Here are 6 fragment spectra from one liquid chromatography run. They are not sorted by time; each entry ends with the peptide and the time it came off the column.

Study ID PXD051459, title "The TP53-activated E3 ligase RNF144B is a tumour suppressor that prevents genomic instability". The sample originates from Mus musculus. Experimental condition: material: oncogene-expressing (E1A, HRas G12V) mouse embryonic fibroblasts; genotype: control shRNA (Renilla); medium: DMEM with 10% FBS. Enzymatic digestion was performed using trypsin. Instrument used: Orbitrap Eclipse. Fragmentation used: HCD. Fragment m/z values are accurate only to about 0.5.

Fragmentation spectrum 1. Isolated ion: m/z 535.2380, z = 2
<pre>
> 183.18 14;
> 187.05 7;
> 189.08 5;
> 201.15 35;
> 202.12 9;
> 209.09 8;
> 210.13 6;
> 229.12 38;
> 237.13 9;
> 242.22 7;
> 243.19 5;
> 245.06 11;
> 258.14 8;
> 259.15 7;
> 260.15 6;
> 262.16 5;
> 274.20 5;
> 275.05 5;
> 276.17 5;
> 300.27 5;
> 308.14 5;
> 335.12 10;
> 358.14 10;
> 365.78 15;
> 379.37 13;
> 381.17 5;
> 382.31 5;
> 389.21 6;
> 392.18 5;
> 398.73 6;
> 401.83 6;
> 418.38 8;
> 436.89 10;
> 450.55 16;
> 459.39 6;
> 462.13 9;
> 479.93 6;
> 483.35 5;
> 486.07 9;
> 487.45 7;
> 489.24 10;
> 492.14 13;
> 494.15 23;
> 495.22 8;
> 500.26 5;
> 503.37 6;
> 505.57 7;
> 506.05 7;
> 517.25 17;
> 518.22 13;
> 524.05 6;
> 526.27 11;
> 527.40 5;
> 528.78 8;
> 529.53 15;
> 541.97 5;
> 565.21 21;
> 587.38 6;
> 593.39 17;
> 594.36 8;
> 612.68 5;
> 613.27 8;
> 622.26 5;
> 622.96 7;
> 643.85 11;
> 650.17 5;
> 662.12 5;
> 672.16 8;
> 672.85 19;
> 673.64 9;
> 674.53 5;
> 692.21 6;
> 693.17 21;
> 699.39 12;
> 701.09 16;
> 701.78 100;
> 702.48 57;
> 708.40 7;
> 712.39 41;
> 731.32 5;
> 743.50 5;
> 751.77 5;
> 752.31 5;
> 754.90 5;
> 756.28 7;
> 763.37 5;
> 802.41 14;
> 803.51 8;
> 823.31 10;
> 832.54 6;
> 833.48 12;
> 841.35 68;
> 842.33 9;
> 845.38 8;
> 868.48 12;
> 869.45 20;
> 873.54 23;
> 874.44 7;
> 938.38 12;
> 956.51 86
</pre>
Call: LDEFDDSTK
Probability: 99%
Explained peaks:
mz,ion
956.51,y8
841.35,y7
712.39,y6
229.12,b2
201.15,a2
565.21,y5
938.38,y8-H2O
526.27,p-H2O²⁺
358.14,b3
335.12,y3
842.33,y7+i
RT (min): 29.7

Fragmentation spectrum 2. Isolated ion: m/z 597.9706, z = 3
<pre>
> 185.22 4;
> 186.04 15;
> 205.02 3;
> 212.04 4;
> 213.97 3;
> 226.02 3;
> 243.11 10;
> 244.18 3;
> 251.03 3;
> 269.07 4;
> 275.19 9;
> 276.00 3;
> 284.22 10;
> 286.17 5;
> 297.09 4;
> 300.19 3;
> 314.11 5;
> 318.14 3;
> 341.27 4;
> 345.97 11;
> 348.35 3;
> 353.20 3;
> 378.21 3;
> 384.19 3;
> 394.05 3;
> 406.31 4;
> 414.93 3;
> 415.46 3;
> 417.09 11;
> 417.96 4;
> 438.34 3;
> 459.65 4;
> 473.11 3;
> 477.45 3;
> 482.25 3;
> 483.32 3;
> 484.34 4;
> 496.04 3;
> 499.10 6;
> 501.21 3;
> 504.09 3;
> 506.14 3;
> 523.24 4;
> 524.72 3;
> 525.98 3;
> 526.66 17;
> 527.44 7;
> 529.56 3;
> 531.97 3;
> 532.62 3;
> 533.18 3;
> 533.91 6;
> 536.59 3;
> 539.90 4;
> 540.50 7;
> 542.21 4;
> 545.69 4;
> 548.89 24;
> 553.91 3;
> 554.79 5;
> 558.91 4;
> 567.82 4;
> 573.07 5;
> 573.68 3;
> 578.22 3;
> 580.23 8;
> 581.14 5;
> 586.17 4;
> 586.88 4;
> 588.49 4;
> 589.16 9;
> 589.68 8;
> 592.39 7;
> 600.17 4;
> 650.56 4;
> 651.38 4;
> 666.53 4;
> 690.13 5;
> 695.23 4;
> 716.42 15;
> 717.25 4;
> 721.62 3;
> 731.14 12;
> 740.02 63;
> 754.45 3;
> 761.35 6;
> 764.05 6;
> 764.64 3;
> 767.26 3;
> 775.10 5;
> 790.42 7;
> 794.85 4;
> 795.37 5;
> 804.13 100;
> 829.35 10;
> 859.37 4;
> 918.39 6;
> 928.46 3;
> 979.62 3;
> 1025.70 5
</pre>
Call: GQGAPAREPVISSEEHK
Probability: 99%
Explained peaks:
mz,ion
804.13,y15²⁺
740.02,y13²⁺
186.04,b2
716.42,y6
731.14,y13-H2O²⁺
284.22,y2
829.35,y7
243.11,b3
314.11,b4
717.25,y6+i
542.21,y4
928.46,y8
RT (min): 15.4

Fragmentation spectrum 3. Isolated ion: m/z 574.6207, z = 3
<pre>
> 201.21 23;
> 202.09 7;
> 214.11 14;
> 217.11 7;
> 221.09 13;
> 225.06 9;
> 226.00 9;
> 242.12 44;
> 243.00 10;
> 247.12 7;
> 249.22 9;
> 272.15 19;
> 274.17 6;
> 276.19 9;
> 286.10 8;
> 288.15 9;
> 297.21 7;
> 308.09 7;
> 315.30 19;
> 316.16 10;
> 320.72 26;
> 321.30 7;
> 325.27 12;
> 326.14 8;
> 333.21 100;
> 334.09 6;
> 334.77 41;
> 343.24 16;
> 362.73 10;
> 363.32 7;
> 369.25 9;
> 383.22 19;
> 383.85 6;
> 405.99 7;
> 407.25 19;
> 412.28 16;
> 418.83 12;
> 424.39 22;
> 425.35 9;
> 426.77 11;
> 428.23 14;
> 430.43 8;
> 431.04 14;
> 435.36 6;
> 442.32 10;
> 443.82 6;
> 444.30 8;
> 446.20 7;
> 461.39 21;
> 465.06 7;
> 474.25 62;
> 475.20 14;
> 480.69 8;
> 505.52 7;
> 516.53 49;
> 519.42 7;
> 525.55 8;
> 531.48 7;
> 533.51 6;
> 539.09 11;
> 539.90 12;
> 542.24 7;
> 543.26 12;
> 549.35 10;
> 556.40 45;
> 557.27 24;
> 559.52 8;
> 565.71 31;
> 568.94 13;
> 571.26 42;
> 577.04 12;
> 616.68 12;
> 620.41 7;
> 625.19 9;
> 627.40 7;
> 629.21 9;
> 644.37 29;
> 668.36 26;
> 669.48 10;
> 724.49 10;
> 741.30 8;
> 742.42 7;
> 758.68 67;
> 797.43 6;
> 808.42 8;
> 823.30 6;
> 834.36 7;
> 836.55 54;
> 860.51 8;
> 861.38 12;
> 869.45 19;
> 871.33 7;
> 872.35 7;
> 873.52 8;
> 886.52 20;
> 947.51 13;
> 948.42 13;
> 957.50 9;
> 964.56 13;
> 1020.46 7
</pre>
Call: [-17.0265]-QHPQPPPAQNQNQVR
Probability: 99%
Explained peaks:
mz,ion
474.25,b4
836.55,b8
516.53,y4
571.26,b5
334.77,b6²⁺
644.37,y5
668.36,b6
886.52,y7
383.22,b7²⁺
475.20,b4+i
568.94,p-H2O³⁺
964.56,b9
539.90,b10²⁺
418.83,b8²⁺
669.48,b6+i
957.50,y8
249.22,b2
625.19,y11²⁺
627.40,y5-NH3
274.17,y2
443.82,y7²⁺
RT (min): 21.2

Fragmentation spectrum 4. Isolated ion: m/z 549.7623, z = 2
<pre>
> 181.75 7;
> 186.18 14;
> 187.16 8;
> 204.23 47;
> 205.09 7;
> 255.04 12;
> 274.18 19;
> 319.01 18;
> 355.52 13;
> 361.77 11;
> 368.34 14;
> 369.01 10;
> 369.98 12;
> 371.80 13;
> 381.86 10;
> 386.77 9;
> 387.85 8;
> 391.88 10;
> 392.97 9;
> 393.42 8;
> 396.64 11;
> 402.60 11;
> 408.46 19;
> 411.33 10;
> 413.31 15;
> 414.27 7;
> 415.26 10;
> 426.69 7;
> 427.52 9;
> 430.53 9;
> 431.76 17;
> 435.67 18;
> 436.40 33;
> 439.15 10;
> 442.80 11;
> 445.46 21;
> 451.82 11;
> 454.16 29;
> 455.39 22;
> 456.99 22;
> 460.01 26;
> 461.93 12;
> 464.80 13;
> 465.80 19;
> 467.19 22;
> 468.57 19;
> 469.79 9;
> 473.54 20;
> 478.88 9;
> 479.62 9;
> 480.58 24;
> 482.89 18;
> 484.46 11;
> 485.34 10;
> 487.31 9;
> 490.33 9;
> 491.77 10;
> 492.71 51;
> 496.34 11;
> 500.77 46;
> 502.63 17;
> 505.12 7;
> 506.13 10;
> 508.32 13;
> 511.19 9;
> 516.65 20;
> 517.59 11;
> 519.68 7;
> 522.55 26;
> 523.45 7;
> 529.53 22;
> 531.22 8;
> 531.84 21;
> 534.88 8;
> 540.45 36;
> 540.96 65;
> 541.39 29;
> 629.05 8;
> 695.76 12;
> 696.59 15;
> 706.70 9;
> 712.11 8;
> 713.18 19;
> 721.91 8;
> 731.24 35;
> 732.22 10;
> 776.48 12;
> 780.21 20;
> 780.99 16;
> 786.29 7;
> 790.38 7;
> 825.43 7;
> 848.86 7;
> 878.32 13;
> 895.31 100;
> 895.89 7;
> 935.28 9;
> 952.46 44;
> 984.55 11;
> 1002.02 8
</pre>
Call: NPRPGEEDGK
Probability: 99%
Explained peaks:
mz,ion
895.31,b8
540.96,p-H2O²⁺
492.71,y9²⁺
204.23,y2
952.46,b9
731.24,y7
780.21,b7
319.01,y3
368.34,b3
878.32,b8-NH3
984.55,y9
732.22,y7+i
505.12,b5-NH3
RT (min): 4.3

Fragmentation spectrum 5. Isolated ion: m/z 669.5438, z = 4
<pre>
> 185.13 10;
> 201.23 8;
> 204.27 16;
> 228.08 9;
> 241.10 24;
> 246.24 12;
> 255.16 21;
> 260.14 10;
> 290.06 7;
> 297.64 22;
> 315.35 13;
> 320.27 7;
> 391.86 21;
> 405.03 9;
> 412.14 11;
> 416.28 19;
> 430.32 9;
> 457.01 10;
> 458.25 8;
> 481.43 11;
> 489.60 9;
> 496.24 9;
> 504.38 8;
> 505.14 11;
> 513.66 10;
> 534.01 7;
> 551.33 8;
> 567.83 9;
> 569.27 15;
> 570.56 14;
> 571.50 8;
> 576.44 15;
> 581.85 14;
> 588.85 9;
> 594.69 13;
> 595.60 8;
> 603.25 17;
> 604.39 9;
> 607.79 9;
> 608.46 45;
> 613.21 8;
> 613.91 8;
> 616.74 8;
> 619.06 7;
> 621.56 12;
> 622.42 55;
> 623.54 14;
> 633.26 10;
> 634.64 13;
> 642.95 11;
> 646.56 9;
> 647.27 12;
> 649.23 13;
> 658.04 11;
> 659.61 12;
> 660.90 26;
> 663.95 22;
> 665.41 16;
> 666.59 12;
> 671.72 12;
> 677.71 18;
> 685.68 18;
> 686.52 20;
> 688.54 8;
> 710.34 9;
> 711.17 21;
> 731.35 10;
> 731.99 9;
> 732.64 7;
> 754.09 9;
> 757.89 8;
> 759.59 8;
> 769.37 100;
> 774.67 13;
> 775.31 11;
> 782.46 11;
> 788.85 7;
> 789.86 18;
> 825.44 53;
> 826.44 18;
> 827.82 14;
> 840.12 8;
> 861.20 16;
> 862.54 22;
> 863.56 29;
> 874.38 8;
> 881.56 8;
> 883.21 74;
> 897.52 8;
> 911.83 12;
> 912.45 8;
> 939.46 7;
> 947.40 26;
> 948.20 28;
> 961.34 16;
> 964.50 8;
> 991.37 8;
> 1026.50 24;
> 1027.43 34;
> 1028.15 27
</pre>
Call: ASRPPIC[+57.0215]EDIDEC[+57.0215]RDPSTC[+57.0215]PDGK
Probability: 99%
Explained peaks:
mz,ion
883.21,y15²⁺
622.42,b6
825.44,y14²⁺
1027.43,y17²⁺
947.40,y16²⁺ or b16-H2O²⁺
1026.50,b9
391.86,b7²⁺
416.28,y4
204.27,y2
576.44,y5
623.54,b6+i
570.56,b10²⁺
315.35,b3
412.14,b4
782.46,b7
619.06,b11-H2O²⁺
RT (min): 34.9

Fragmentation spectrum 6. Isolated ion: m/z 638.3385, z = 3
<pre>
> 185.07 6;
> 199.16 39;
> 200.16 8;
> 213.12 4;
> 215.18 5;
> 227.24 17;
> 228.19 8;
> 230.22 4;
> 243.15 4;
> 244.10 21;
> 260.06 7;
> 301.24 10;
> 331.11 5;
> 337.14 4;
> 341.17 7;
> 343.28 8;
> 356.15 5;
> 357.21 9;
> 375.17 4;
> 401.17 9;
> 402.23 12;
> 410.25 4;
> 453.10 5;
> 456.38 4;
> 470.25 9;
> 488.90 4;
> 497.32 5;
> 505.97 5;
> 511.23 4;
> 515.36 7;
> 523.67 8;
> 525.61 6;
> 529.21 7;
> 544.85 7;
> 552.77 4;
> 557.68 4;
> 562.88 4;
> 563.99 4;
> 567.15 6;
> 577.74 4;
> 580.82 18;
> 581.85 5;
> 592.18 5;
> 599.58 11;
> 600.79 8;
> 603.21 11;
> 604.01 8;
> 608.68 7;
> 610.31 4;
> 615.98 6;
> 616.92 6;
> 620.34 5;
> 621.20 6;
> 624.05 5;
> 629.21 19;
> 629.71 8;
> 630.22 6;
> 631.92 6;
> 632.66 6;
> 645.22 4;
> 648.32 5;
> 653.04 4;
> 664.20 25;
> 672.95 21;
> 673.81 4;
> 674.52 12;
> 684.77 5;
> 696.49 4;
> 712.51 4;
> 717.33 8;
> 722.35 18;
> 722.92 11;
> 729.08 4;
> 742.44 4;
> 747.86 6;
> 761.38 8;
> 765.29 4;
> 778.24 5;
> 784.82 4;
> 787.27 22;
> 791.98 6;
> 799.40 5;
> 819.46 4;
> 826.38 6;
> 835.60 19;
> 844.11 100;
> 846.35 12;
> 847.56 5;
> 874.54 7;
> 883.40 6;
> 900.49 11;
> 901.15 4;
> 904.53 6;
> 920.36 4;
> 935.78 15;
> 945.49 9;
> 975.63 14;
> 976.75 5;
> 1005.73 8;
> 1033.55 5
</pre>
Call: LLNEVQQLEESTKPER
Probability: 99%
Explained peaks:
mz,ion
844.11,y14²⁺
199.16,a2
787.27,y13²⁺
672.95,y11²⁺
722.35,y12²⁺
227.24,b2
975.63,y8
846.35,y7
900.49,y15²⁺
470.25,b4
401.17,y3
717.33,y6
529.21,y4
341.17,b3
976.75,y8+i
RT (min): 55.3